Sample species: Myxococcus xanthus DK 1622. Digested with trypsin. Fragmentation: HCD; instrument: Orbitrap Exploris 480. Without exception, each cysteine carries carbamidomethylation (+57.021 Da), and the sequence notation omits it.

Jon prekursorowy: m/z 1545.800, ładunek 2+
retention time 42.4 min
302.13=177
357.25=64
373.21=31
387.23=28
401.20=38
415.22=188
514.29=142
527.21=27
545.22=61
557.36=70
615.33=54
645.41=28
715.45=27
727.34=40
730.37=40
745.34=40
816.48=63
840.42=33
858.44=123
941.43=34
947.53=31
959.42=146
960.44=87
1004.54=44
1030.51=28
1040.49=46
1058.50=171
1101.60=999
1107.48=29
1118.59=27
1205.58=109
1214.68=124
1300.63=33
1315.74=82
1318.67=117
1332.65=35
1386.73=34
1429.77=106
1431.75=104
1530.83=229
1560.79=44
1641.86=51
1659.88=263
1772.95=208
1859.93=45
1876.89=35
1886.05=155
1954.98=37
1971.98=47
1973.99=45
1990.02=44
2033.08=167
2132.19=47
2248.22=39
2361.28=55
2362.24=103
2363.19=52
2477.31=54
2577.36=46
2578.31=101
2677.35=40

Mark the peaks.
y3 (357.25), y5 (557.36), y7 (715.45), y8 (816.48), y9 (947.53), y10 (1004.54), y11 (1101.60), y12 (1214.68), y13 (1315.74), y14 (1429.77), y15 (1530.83), y16 (1659.88), y17 (1772.95), y18 (1886.05), y19 (2033.08), y20 (2132.19), y23 (2361.28), y25 (2577.36), b3 (302.13), b4 (415.22), b5 (514.29), b6 (615.33), b7 (730.37), b10 (959.42), b11 (1058.50), b12 (1205.58), b13 (1318.67), b14 (1431.75), b15 (1560.79), b18 (1876.89), b19 (1990.02), y16-H2O (1641.86), y27-NH3²⁺ (1386.73), b10-H2O (941.43), b11-H2O (1040.49), b13-H2O (1300.63), b18-NH3 (1859.93), b19-H2O (1971.98), a4 (387.23), a11 (1030.51)

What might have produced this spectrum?
SDVIVTDGGDVFLLETNTLPGMTASSLLPK (secure, 99%)

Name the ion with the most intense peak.
At m/z 1101.60: y11, corresponding to the last 11 residues (PGMTASSLLPK), charge 1+.

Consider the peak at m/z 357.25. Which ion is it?
Identity of m/z 357.25: y3 - the last 3 residues (LPK), charge 1+.